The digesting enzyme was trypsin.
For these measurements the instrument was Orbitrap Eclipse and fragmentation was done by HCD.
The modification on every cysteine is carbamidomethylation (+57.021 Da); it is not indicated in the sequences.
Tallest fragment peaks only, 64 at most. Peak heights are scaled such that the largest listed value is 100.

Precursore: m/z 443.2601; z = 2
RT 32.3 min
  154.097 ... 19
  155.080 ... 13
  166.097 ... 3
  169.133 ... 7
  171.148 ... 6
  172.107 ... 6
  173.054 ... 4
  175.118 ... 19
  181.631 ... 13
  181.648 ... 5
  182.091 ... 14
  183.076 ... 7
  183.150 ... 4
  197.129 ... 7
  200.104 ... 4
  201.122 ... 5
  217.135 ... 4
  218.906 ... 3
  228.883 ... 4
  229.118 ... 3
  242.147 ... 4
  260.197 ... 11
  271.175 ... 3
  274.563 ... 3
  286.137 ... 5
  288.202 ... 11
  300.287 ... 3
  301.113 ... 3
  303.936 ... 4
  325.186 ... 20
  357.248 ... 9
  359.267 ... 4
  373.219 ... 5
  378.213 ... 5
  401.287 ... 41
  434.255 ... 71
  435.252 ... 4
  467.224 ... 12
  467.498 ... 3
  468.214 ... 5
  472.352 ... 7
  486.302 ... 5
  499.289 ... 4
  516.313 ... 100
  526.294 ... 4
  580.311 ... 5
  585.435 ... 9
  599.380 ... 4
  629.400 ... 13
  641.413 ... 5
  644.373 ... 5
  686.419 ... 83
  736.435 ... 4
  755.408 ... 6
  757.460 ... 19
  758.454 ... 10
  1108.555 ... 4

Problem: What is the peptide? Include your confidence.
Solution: QAGIDLLR
Estimated probability: 0.99

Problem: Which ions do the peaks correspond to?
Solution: a2+ = 172.107, y1+ = 175.118, b2-H2O+ = 182.091, b2-NH3+ = 183.076, b2+ = 200.104, internal ID-CO = 201.122, internal ID = 229.118, y2-NH3+ = 271.175, y2+ = 288.202, y3+ = 401.287, parent-H2O++ = 434.255, b5-H2O+ = 467.224, b5-NH3+ = 468.214, y4-NH3+ = 499.289, y4+ = 516.313, b6-H2O+ = 580.311, y5+ = 629.400, y6+ = 686.419, y7+ = 757.460
Another precursor seems to contribute: DGQIIVLK [z=2] - b2+ = 173.054, y2+ = 260.197, b3+ = 301.113, y3+ = 359.267, y4+ = 472.352, y5+ = 585.435